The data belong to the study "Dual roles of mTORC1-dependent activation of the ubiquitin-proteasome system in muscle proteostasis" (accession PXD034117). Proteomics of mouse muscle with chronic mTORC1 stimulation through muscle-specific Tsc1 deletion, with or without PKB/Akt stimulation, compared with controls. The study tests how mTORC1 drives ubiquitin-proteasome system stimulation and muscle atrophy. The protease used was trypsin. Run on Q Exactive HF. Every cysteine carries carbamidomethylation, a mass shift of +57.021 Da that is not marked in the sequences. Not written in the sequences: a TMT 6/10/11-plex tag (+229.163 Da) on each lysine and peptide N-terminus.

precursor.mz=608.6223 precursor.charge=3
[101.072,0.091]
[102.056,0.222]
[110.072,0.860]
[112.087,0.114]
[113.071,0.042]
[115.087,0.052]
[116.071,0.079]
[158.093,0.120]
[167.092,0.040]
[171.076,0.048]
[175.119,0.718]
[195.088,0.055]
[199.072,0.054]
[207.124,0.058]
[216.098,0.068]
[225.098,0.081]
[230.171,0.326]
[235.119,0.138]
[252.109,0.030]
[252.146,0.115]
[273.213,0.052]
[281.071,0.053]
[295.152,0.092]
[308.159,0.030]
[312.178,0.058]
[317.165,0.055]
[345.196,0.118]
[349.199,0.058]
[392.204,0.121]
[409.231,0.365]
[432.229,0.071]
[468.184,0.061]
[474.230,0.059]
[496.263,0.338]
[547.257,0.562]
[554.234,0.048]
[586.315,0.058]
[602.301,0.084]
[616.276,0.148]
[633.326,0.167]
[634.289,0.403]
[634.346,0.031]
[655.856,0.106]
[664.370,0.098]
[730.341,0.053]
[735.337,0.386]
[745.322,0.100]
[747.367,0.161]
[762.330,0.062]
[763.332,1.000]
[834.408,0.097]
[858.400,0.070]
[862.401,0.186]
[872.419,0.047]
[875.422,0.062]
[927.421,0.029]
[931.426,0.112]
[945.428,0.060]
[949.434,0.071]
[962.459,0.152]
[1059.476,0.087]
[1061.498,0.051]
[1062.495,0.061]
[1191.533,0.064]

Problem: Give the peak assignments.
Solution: 101.072: Imm-Q; 102.056: Imm-E; 110.072: Imm-H; 112.087: Imm-R-NH3; 158.093: y1-NH3+; 175.119: y1+; 207.124: internal-PH-CO; 216.098: internal-SQ; 225.098: internal-HS; 230.171: whole tag; 235.119: internal-PH; 252.109: internal-NH; 295.152: y2-NH3+; 308.159: y5-H2O++; 312.178: y2+; 317.165: y5++; 345.196: b1+; 392.204: y3-NH3+; 409.231: y3+; 432.229: b2+; 496.263: y4+; 547.257: b3+; 616.276: b4-H2O+; 633.326: y5+; 634.289: b4+; 730.341: y6-NH3+; 735.337: a5+; 745.322: b5-H2O+; 747.367: y6+; 763.332: b5+; 834.408: a6+; 858.400: y7-NH3+; 862.401: b6+; 875.422: y7+; 931.426: b7-H2O+; 945.428: y8-NH3+; 949.434: b7+; 962.459: y8+; 1059.476: b8-H2O+; 1191.533: b9+

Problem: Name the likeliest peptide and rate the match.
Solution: {"DSDSEVSQNHSPHR": "99%"}